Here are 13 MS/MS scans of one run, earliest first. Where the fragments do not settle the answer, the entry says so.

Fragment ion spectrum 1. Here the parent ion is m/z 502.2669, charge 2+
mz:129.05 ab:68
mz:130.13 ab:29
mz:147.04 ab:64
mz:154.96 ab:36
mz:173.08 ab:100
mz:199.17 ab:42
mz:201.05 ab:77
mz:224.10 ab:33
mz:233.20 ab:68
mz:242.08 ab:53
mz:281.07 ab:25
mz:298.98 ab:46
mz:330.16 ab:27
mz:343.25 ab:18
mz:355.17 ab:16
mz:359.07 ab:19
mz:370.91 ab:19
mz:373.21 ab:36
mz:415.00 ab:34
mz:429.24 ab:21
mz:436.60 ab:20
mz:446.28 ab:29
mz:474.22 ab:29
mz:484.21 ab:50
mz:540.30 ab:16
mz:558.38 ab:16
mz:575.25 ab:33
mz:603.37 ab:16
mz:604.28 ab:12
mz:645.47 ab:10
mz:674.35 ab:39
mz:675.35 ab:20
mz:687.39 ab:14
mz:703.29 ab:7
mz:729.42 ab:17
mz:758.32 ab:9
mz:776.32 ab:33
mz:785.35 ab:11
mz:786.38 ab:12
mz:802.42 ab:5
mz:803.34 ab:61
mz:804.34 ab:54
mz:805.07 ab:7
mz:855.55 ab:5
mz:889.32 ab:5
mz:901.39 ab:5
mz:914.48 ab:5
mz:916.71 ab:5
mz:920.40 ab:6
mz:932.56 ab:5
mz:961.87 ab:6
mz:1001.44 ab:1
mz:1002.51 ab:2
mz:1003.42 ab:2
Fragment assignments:
| m/z | ion |
|---|---|
| 147.04 | y1 |
| 446.28 | y4 |
| 224.10 | y4^2 |
| 575.25 | y5 |
| 674.35 | y6 |
| 803.34 | y7 |
| 932.56 | y8 |
| 201.05 | b2 |
| 330.16 | b3 |
| 758.32 | b7 |
| 129.05 | y1-H2O |
| 785.35 | y7-H2O |
| 786.38 | y7-NH3 |
| 914.48 | y8-H2O |
| 173.08 | a2 |
| 429.24 | b4 or y4-NH3 |
| 675.35 | y6 M+1 |
Interpretation: AEEVESIVK
Certainty: confident, 98%
Molecular formula: C43H74N10O17 | Backbone bonds with an ion: 7 of 8 | Measured neutral mass: 1002.519 Da

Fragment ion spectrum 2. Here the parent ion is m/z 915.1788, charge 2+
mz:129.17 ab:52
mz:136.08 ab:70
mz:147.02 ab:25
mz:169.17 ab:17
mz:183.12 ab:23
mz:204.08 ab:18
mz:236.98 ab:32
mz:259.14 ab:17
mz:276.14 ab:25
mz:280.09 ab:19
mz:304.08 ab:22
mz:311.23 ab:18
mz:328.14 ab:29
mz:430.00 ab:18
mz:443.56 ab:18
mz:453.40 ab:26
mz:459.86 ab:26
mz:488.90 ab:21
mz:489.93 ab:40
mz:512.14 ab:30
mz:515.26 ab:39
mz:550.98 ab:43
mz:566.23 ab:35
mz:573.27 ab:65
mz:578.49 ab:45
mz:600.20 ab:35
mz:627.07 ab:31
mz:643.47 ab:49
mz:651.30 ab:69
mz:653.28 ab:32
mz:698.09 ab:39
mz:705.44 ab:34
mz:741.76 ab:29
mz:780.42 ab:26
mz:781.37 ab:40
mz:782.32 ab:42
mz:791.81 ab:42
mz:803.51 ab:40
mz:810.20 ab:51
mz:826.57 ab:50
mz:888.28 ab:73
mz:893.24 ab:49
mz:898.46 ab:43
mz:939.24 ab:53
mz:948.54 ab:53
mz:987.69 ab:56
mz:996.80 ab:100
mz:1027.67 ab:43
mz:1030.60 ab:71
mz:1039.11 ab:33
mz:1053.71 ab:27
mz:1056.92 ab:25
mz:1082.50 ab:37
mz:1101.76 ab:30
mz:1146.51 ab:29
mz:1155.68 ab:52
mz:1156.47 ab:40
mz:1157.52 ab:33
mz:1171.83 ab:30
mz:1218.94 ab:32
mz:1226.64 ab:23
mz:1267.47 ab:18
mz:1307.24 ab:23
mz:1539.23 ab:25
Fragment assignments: no ion series assigned
Interpretation: no reliable match
Measured neutral mass: 1828.343 Da

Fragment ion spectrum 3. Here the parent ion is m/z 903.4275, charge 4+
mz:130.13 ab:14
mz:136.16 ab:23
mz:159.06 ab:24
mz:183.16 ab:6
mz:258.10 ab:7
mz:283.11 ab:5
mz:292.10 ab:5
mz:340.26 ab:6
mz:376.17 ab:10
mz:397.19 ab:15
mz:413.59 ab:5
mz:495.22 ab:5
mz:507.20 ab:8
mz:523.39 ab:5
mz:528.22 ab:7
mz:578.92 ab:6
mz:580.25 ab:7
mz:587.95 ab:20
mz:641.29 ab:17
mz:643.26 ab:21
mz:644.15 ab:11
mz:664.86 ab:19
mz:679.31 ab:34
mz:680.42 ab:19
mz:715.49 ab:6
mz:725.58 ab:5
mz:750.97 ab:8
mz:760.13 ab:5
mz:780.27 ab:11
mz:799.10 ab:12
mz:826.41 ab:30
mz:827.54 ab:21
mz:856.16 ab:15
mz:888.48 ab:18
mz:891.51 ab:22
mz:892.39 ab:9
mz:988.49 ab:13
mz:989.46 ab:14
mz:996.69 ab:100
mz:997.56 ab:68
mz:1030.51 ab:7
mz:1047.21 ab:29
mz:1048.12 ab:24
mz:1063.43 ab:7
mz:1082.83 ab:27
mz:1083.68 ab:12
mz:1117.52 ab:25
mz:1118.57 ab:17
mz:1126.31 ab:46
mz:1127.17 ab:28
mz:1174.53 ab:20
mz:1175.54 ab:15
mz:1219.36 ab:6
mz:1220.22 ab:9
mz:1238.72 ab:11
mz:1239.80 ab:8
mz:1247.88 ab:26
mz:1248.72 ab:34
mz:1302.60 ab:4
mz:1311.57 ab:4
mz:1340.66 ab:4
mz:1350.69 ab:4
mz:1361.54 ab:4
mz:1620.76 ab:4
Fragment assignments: no ion series assigned
Interpretation: unidentified
Measured neutral mass: 3609.681 Da

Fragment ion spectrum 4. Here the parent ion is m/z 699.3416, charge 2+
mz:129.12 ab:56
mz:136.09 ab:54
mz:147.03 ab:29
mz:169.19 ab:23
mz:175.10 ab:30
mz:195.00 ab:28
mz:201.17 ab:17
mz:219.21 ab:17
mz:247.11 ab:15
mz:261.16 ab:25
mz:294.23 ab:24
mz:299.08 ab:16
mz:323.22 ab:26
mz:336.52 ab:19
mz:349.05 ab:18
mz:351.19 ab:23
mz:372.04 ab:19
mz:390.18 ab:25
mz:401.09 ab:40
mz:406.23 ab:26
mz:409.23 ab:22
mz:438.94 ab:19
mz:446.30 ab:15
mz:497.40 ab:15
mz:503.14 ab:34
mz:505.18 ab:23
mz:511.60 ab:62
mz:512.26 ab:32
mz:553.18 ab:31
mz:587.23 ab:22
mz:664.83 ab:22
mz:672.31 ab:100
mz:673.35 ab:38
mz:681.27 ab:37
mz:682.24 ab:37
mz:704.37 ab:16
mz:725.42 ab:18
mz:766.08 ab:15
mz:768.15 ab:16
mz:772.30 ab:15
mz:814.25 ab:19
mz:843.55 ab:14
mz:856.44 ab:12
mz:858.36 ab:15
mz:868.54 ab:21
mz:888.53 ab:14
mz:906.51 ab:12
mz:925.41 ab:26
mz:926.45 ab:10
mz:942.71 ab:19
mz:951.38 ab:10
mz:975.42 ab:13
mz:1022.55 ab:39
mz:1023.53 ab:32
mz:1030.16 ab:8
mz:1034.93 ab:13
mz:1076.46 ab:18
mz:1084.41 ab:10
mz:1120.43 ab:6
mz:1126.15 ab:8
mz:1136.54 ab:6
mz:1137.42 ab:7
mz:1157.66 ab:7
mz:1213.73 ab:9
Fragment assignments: no ion series assigned
Interpretation: no reliable match
Measured neutral mass: 1396.669 Da

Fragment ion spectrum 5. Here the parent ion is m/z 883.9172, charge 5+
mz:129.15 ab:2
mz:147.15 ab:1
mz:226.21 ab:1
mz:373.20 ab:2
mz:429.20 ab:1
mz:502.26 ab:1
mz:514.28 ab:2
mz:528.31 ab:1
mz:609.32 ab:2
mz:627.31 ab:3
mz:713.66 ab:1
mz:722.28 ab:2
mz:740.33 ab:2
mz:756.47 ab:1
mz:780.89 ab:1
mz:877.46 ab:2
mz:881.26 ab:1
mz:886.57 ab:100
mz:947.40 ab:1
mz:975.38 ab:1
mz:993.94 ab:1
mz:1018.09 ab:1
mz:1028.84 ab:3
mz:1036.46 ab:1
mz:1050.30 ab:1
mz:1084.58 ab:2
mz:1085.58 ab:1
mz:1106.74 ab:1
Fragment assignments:
| m/z | ion |
|---|---|
| 886.57 | b17^2 |
| 627.31 | y6-H2O |
| 1084.58 | b21-H2O^2 |
Interpretation: ALITANVTLIGIFPFSLILTSYVYIIYTILKMPSSAARLK
Certainty: tentative, 60%
Also possible: other (tentative, 40%)
Measured neutral mass: 4414.550 Da

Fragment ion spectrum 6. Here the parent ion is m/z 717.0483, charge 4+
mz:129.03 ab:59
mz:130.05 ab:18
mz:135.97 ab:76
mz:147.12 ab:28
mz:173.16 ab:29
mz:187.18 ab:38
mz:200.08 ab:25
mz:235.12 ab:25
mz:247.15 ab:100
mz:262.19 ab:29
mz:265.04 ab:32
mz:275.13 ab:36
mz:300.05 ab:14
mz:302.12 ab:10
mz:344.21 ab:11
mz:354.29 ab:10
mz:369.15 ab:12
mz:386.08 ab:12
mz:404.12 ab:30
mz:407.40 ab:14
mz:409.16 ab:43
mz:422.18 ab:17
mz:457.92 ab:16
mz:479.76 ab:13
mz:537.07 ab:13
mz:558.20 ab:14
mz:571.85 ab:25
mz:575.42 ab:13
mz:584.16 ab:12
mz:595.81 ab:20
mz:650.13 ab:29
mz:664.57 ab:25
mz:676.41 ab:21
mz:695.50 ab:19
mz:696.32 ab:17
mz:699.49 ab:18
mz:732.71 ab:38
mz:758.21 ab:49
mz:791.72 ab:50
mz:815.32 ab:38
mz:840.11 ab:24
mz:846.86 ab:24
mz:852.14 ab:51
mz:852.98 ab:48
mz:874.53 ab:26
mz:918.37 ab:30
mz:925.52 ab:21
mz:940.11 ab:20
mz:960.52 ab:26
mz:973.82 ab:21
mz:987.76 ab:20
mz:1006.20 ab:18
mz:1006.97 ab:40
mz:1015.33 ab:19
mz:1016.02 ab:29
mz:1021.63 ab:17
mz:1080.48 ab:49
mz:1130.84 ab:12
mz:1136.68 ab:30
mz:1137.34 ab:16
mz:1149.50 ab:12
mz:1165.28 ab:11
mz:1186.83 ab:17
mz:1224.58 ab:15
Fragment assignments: no ion series assigned
Interpretation: unknown
Measured neutral mass: 2864.164 Da

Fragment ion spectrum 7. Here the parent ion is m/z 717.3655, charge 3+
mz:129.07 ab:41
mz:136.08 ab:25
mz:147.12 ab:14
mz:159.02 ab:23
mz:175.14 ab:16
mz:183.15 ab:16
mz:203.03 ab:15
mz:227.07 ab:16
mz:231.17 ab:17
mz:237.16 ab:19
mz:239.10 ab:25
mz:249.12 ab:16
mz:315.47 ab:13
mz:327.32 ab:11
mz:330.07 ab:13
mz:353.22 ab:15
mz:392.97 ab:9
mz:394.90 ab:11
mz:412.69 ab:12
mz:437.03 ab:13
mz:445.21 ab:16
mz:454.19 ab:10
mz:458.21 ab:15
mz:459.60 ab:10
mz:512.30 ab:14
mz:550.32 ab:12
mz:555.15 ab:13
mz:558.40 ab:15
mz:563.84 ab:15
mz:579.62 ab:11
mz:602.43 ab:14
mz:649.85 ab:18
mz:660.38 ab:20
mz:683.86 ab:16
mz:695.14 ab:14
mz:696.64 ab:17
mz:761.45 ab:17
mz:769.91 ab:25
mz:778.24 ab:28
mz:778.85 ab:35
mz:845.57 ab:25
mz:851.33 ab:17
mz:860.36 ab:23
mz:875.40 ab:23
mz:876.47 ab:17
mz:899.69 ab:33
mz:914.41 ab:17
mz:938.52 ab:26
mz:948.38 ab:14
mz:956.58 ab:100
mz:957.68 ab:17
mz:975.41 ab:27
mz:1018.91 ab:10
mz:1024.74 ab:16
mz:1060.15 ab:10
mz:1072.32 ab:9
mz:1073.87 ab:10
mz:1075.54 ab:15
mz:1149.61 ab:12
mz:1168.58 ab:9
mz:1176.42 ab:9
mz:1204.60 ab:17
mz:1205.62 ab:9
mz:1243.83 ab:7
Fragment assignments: no ion series assigned
Interpretation: unassigned
Measured neutral mass: 2149.075 Da

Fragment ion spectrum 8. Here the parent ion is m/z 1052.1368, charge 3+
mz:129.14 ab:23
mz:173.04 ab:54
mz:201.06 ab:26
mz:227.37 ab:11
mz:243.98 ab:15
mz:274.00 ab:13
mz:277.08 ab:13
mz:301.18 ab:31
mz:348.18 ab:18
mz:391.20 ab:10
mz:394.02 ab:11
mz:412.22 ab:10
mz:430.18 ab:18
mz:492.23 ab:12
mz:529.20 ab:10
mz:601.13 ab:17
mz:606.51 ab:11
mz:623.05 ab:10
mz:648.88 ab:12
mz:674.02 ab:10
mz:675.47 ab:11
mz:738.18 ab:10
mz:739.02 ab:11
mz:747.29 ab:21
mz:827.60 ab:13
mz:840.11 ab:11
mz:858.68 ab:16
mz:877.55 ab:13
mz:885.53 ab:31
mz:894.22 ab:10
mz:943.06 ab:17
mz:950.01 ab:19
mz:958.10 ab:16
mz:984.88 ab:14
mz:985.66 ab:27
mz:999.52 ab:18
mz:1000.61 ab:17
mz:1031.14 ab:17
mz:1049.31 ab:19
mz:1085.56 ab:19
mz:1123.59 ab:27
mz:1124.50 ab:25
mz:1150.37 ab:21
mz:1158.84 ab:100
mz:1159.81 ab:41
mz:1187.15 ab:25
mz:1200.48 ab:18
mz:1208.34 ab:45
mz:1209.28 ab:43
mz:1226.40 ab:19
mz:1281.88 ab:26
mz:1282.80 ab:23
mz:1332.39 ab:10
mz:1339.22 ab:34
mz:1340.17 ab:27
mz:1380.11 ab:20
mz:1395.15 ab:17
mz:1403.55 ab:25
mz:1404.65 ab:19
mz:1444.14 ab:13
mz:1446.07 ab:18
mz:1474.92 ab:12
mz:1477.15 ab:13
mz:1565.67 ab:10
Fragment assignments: no ion series assigned
Interpretation: no confident match
Measured neutral mass: 3153.389 Da

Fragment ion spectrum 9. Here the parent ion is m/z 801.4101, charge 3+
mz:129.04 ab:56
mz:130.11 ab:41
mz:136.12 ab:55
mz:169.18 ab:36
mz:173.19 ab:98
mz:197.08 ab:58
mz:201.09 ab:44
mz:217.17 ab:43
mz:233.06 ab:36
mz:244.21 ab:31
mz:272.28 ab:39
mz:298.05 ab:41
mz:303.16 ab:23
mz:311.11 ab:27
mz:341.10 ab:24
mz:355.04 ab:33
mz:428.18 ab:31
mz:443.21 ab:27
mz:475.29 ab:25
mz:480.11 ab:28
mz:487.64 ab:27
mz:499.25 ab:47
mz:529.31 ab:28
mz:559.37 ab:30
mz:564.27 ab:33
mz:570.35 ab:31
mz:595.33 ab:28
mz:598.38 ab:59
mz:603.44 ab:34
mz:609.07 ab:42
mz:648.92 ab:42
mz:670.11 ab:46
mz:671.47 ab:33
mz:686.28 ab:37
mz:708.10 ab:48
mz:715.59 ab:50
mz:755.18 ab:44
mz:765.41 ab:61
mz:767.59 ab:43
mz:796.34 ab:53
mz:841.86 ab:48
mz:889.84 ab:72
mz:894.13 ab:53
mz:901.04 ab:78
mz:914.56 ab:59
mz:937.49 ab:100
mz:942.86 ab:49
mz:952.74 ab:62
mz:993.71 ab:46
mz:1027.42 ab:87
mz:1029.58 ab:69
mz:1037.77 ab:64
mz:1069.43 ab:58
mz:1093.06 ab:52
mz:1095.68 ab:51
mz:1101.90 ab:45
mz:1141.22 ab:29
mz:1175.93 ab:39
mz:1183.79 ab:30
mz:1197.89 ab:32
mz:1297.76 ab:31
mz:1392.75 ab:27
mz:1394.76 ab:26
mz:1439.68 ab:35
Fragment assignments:
| m/z | ion |
|---|---|
| 272.28 | y2 |
| 1029.58 | y9 |
| 1439.68 | y12 |
| 894.13 | y15^2 |
| 1037.77 | y18^2 |
| 1101.90 | y19^2 |
| 201.09 | b2 |
| 311.11 | b3-H2O |
| 173.19 | a2 |
| 529.31 | y4 or b5 |
| 937.49 | y16^2 or b17^2 |
| 136.12 | immonium Y |
Interpretation: SLQSISAYISHWSLSNVEQPR
Certainty: fairly confident, 90%
Molecular formula: C106H164N30O34 | Backbone bonds with an ion: 6 of 20 | Measured neutral mass: 2401.208 Da

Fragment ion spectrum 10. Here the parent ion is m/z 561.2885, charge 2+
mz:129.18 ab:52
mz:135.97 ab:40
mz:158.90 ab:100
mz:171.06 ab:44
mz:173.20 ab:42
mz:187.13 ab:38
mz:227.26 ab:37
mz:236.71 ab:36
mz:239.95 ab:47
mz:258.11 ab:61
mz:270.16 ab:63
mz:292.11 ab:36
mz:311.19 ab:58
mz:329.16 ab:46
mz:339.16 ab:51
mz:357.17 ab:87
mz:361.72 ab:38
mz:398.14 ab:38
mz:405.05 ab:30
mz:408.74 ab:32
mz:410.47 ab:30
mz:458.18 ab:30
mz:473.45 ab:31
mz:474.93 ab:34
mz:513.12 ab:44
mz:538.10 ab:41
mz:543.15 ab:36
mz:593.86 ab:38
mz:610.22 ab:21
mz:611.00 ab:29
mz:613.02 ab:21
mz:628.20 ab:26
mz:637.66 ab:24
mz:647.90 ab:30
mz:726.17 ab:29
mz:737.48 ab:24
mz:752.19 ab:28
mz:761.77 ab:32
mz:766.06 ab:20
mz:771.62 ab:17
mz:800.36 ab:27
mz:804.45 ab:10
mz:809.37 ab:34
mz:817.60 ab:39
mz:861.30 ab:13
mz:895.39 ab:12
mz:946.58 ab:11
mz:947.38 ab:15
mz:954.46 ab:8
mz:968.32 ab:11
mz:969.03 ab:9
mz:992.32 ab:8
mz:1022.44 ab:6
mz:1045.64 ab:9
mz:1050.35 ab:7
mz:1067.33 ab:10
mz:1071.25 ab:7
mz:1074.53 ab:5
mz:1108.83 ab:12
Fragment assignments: no ion series assigned
Interpretation: not identified
Measured neutral mass: 1120.562 Da

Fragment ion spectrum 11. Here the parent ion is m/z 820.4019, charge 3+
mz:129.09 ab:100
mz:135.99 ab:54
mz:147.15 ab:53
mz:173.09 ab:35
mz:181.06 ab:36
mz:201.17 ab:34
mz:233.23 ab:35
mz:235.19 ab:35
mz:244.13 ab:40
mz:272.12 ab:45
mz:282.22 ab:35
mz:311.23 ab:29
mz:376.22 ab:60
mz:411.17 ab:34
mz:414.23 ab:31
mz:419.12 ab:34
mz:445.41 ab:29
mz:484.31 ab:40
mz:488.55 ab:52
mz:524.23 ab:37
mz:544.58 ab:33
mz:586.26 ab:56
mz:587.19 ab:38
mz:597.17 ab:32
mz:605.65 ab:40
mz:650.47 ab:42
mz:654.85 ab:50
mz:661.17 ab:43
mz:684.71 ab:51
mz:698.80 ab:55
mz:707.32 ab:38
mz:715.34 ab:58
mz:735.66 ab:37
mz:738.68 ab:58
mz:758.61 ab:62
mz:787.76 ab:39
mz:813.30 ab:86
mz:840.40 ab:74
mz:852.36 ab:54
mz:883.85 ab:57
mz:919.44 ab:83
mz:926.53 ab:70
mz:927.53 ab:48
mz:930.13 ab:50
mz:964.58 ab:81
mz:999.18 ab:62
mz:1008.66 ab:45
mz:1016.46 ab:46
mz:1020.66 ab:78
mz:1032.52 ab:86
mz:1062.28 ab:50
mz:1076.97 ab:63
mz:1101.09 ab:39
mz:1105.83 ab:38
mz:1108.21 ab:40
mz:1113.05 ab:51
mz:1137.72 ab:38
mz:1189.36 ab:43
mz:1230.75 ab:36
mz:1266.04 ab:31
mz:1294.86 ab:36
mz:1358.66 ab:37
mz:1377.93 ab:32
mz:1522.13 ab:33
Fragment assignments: no ion series assigned
Interpretation: none found
Measured neutral mass: 2458.184 Da

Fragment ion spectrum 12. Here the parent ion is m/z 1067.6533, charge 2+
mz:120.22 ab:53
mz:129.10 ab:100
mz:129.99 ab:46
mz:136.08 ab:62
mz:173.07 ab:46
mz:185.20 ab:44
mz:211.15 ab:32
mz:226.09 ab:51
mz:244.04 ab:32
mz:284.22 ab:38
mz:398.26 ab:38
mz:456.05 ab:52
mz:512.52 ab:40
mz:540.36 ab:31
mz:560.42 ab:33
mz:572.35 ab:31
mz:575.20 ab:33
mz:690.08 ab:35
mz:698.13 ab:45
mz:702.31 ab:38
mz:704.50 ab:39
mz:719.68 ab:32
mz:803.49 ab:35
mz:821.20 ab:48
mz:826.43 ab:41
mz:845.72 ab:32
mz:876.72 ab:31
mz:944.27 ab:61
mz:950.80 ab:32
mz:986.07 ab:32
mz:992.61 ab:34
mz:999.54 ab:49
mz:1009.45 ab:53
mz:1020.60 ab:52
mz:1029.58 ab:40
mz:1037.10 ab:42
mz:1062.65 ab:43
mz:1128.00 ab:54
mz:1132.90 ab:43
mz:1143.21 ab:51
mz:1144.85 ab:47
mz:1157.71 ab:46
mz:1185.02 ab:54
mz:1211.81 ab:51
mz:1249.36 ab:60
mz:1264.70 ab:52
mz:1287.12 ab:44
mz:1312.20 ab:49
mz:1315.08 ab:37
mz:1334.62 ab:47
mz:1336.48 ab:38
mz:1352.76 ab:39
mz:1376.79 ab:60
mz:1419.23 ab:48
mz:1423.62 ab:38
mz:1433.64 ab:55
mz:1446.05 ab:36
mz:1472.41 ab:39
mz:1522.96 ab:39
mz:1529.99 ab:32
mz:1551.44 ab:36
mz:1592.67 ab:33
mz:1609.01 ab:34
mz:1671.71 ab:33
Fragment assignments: no ion series assigned
Interpretation: no reliable match
Measured neutral mass: 2133.292 Da

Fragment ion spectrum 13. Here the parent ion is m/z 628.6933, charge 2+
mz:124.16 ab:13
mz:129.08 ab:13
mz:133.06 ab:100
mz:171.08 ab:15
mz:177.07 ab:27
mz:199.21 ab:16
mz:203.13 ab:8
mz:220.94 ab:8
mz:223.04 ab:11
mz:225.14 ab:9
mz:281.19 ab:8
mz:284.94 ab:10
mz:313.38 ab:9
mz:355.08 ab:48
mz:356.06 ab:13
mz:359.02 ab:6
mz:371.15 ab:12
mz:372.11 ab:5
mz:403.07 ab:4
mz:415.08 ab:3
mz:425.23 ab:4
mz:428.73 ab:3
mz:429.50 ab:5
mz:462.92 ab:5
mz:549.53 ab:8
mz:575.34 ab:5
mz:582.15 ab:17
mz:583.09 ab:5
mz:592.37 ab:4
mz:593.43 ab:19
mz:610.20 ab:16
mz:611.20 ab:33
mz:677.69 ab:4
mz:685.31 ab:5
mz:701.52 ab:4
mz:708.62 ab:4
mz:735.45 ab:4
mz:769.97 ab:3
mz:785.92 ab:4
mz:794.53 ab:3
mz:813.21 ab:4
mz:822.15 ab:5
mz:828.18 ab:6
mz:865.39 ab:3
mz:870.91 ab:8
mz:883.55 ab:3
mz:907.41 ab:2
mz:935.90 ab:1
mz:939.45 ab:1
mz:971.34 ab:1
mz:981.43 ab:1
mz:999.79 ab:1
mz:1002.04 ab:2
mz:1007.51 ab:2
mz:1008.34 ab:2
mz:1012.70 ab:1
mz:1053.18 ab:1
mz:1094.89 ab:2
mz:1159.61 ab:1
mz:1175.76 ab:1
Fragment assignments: no ion series assigned
Interpretation: unassigned
Measured neutral mass: 1255.372 Da

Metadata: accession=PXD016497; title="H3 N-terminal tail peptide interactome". The specimen is from Xenopus laevis. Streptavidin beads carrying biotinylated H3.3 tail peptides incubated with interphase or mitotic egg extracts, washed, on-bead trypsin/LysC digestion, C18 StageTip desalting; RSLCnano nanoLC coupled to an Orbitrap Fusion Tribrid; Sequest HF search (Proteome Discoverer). Experimental condition: material: egg extract; extract: biotinylated H3.3 N-terminal tail peptide pull-down, streptavidin beads. The protease here was trypsin. Fragmentation: HCD. Fragments were measured at unit resolution, so match them within 0.5 m/z.